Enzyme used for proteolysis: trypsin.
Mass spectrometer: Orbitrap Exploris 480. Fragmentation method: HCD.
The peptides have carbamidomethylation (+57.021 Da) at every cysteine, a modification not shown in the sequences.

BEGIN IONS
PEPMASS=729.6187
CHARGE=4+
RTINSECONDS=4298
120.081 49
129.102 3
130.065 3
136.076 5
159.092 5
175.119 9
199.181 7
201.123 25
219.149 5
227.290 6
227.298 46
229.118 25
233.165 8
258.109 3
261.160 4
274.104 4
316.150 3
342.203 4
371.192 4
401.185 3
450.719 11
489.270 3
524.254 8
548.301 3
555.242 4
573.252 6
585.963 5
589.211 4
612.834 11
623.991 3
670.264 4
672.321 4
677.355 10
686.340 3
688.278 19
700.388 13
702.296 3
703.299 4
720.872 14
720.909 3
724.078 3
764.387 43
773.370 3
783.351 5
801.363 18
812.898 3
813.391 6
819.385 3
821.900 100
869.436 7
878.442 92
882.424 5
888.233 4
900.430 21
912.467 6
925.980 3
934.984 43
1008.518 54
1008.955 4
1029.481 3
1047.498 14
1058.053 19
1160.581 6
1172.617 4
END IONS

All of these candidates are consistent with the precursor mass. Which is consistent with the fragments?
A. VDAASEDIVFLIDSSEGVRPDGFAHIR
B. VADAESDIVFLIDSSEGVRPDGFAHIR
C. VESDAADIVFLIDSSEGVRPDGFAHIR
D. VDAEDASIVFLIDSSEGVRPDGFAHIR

Best fit: C
b and y ions matched in the spectrum: 19 for A, 19 for B, 21 for C and 18 for D.

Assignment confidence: 0.99
Peaks accounted for:
175.119,y1
700.388,y6
912.467,y8
612.834,y11^2
677.355,y12^2
720.872,y13^2
764.387,y14^2
821.900,y15^2
878.442,y16^2
585.963,y16^3
934.984,y17^2
1008.518,y18^2
1058.053,y19^2
229.118,b2
316.150,b3
573.252,b6
688.278,b7
801.363,b8
900.430,b9
1047.498,b10
1160.581,b11
812.898,y15-H2O^2
813.391,y15-NH3^2
869.436,y16-H2O^2
925.980,y17-H2O^2
555.242,b6-H2O
670.264,b7-H2O
783.351,b8-H2O
882.424,b9-H2O
1029.481,b10-H2O
201.123,a2
773.370,a8
233.165,int. FL-CO
258.109,int. DAA
261.160,int. FL
274.104,int. SDA
342.203,int. LID
371.192,int. AADI
489.270,int. FLID
120.081,immonium F